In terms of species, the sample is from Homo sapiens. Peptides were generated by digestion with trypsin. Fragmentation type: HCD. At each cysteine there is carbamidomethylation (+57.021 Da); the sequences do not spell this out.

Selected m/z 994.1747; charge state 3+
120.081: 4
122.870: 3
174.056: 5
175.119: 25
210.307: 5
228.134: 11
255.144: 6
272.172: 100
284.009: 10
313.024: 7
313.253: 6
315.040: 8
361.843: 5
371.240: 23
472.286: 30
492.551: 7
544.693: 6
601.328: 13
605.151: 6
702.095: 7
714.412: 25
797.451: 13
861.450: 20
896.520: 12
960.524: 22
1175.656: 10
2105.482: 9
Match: AGMVSTGLIQNGDWTFQTLVM(ox)LETVPR
Assignment confidence: probable
Modified residues: oxidation on M21
Precursor mass error: +6.3 ppm
Matched intensity: 76%
Bonds covered: 8 of 26
Order not shown by the fragments: A1-L19
Ion assignments: y2 272.172, y4 472.286, y1 175.119, y6 714.412, y3 371.240, y8 960.524, y7 861.450, y5 601.328, y7-CH4SO 797.451, y8-CH4SO 896.520, y4-NH3^2+ 228.134, y2-NH3 255.144, imm(F) 120.081